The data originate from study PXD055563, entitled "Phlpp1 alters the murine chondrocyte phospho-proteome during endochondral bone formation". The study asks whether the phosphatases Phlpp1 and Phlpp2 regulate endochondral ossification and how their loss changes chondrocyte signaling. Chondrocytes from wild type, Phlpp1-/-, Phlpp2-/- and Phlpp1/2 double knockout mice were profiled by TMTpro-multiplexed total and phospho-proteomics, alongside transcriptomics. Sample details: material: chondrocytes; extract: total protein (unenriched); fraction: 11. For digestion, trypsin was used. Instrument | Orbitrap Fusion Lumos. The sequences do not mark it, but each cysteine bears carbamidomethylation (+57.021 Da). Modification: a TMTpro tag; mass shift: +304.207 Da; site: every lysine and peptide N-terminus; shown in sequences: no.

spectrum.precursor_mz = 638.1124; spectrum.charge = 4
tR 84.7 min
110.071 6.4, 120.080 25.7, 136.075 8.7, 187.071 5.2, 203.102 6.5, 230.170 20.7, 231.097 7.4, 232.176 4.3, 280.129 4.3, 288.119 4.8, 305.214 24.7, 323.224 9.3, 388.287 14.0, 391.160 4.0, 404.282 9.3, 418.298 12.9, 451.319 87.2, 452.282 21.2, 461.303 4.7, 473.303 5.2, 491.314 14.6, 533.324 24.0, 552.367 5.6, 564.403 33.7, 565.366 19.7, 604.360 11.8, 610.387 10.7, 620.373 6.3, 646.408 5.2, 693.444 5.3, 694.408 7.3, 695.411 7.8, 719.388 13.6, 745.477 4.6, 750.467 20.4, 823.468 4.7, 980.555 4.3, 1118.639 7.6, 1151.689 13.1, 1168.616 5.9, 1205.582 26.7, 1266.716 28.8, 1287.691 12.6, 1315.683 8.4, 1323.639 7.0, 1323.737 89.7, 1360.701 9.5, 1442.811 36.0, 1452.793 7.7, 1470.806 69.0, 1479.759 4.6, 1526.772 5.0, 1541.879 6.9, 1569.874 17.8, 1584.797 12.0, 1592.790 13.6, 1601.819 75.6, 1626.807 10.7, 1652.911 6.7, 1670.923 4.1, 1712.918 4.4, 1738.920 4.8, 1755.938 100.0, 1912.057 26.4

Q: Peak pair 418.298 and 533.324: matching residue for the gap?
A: The difference is 115.026, which corresponds to aspartate (D), residue mass 115.027.

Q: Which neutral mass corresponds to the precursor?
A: 2548.420 Da [(m/z − 1.00728) × 4].

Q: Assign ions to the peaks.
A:
- 120.080: imm. F
- 187.071: internal DA
- 203.102: internal TE-CO
- 231.097: internal TE
- 288.119: internal TEG
- 305.214: tag ion
- 418.298: b1
- 451.319: y1
- 533.324: b2
- 564.403: y2
- 604.360: b3
- 693.444: y3
- 719.388: b4
- 750.467: y4
- 980.555: y6
- 1151.689: b5
- 1266.716: b6
- 1323.737: b7
- 1442.811: a8
- 1452.793: b8-H2O
- 1470.806: b8
- 1541.879: a9
- 1569.874: b9
- 1652.911: b10-H2O
- 1670.923: b10

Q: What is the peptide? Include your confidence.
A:
- IDADKDGFVTEGELK, probability 99%

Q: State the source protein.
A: Calumenin (Calu, Q6XLQ8), residues 80 to 94.

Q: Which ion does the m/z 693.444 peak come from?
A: At m/z 693.444: y3, corresponding to the last 3 residues (ELK), charge 1+.

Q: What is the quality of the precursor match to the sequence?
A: theoretical_mz=638.1124; error=0.0 ppm.

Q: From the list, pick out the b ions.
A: b1, b2, b3, b4, b5, b6, b7, b8, b9 and b10.